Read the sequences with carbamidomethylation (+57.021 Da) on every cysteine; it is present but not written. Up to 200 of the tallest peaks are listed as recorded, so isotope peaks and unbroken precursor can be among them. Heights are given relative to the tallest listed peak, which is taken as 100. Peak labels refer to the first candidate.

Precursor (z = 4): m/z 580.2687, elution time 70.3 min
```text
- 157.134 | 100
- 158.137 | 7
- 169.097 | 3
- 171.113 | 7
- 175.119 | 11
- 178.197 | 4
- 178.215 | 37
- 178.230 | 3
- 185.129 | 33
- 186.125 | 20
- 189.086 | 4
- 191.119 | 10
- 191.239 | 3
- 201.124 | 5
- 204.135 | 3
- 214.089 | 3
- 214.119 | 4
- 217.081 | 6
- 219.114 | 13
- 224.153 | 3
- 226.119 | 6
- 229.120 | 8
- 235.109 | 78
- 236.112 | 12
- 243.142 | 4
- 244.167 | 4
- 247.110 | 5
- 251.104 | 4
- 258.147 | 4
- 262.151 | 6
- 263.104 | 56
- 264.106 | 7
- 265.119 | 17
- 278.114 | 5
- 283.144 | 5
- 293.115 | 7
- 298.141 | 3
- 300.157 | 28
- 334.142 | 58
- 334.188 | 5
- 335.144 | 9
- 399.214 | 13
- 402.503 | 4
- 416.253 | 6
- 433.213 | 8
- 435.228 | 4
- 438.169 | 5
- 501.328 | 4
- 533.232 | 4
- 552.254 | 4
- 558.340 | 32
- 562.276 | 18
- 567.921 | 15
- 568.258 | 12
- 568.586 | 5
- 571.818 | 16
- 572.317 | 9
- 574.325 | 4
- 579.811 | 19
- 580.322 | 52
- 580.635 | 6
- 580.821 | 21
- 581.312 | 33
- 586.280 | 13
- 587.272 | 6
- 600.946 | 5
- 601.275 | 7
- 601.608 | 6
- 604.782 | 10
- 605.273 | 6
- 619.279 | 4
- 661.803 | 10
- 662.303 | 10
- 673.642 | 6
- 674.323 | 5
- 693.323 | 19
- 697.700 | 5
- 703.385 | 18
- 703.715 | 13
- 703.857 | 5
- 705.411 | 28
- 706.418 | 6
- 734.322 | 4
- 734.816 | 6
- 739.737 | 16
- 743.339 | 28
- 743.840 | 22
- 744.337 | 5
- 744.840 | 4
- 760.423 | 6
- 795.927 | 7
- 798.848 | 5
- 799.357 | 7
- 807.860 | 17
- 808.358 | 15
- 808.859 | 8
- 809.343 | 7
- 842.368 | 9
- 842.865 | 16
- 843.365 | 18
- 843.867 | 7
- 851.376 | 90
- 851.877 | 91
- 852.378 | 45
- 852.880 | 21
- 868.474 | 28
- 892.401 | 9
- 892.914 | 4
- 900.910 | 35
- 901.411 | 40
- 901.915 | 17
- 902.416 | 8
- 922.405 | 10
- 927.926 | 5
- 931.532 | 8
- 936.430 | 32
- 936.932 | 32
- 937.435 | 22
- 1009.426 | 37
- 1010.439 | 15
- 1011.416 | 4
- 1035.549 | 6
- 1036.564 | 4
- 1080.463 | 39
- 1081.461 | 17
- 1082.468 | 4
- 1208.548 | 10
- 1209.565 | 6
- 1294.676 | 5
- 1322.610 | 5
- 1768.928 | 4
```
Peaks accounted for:
175.119	y1
262.151	y2
399.214	y3
562.276	y4
693.323	y5
922.405	y7
1009.426	y8
1080.463	y9
1208.548	y10
604.782	y10++
1322.610	y11
661.803	y11++
743.339	y12++
807.860	y13++
851.376	y14++
567.921	y14+++
900.910	y15++
600.946	y15+++
936.430	y16++
673.642	y17+++
185.129	b2
300.157	b3
734.322	y12-H2O++
734.816	y12-NH3++
798.848	y13-H2O++
799.357	y13-NH3++
842.368	y14-H2O++
842.865	y14-NH3++
892.401	y15-NH3++
927.926	y16-NH3++
157.134	a2
171.113	internal AV
191.119	internal FA-CO
201.124	internal LD-CO
219.114	internal FA
229.120	internal LD
235.109	internal DF-CO
258.147	internal AVS
263.104	internal DF
265.119	internal EY-CO
278.114	internal YN
293.115	internal EY
334.142	internal DFA
433.213	internal DFAV
158.137	a2 iso1
236.112	internal DF-CO iso1
264.106	internal DF iso1
335.144	internal DFA iso1
568.258	y14+++ iso1
601.275	y15+++ iso1
601.608	y15+++ iso2
662.303	y11++ iso1
743.840	y12++ iso1
744.337	y12++ iso2
744.840	y12++ iso3
808.358	y13++ iso1
808.859	y13++ iso2
843.365	y14-NH3++ iso1
843.867	y14-NH3++ iso2
851.877	y14++ iso1
852.378	y14++ iso2
852.880	y14++ iso3
901.411	y15++ iso1
901.915	y15++ iso2
902.416	y15++ iso3
936.932	y16++ iso1
937.435	y16++ iso2
1010.439	y8 iso1
1081.461	y9 iso1
1082.468	y9 iso2
Suggested sequence: ALDFAVSEYNKASNDMYHSR, 0.99
Mods: none
Chemical formula: C100H148N28O34S
Intensity explained: 71%
Bond coverage: 17 of 19
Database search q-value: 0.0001
Neutral mass: 2317.046 Da
Residues the ladder does not order: A1-L2, N14-D15

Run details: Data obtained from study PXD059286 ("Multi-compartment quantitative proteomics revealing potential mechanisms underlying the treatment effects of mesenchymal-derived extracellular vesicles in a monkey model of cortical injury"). Sampled organism(s): Macaca mulatta. Experimental condition: material: depleted plasma; health: cortical injury of primary motor cortex; time: 14 days after injury (before second infusion). The proteins underwent trypsin digestion. The instrument was Orbitrap Fusion Lumos, and the fragmentation method was HCD.